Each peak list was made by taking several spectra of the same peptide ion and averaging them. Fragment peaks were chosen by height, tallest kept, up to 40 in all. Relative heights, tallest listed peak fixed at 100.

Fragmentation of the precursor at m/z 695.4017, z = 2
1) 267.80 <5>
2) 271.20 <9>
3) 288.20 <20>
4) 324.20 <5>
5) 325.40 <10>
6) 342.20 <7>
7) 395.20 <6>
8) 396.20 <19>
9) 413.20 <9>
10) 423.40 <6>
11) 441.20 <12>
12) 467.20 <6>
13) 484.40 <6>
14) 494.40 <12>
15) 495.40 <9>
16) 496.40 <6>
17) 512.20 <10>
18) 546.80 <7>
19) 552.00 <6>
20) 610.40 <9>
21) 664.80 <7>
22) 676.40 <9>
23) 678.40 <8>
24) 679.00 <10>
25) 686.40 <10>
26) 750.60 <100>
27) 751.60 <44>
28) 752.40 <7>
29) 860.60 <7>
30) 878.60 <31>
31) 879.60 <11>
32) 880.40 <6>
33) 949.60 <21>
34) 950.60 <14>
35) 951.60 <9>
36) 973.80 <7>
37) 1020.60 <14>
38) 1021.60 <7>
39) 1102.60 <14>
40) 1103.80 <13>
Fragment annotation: 288.20 is y2; 750.60 is y6; 878.60 is y7; 949.60 is y8; 1020.60 is y9; 546.80 is y10 2+; 610.40 is y12 2+; 441.20 is b6; 512.20 is b7; 1102.60 is b12; 552.00 is b12 2+; 860.60 is y7-H2O; 342.20 is a5; 413.20 is a6; 271.20 is a4 or y2-NH3; 686.40 is prec-H2O 2+; 751.60 is y6 M+1; 879.60 is y7 M+1; 950.60 is y8 M+1; 1021.60 is y9 M+1
Leading candidate: VAGAAAAKPHVEIR
Probability: 0.99
Chemical formula: C61H104N20O17 | Theoretical neutral mass: 1388.7888 Da | Matched intensity: 68% | Residues the ladder does not order: V1-A2, G3-A4, P9-E12, I13-R14

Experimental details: This sample is of Danio rerio origin. Fragmentation by CID. Expect fragment mass errors of up to 0.5 m/z.